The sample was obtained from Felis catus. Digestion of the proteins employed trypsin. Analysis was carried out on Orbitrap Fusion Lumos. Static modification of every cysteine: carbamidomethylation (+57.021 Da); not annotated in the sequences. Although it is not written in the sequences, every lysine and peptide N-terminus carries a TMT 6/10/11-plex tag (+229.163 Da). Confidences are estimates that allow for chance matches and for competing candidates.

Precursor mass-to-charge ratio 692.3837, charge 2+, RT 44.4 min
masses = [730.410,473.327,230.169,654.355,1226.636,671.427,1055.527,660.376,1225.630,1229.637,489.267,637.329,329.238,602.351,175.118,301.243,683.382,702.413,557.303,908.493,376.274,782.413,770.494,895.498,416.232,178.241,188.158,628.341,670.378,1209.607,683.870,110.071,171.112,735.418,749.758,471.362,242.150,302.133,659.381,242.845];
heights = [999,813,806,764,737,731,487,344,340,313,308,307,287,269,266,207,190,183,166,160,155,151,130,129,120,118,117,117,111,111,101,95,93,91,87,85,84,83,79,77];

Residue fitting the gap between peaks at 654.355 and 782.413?
Gap of 128.058 observed, consistent with residue mass 128.059 for glutamine (Q).

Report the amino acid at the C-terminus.
Arginine, i.e. R.

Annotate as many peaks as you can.
* 175.12 = y1 +R
* 557.30 = y5
* 654.36 = y6 +P
* 782.41 = y7 +Q
* 895.50 = y8 +L
* 1055.53 = y9 +C
* 329.24 = b1 +V
* 489.27 = b2 +C
* 602.35 = b3 +L
* 730.41 = b4 +Q
* 637.33 = y6-17
* 301.24 = a1
* 702.41 = a4
* 683.38 = prec-18^2
* 683.87 = prec-17^2
* 242.15 = int. LQ
* 230.17 = tag ion

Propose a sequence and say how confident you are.
VCLQPPPTSR
Confidence in the match: 0.99
Other contenders: none in contention

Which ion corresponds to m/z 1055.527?
m/z 1055.527 is y9: the last 9 residues (CLQPPPTSR), charge 1+.

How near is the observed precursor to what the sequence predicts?
The computed m/z is 692.3844; the error is therefore -1.1 ppm.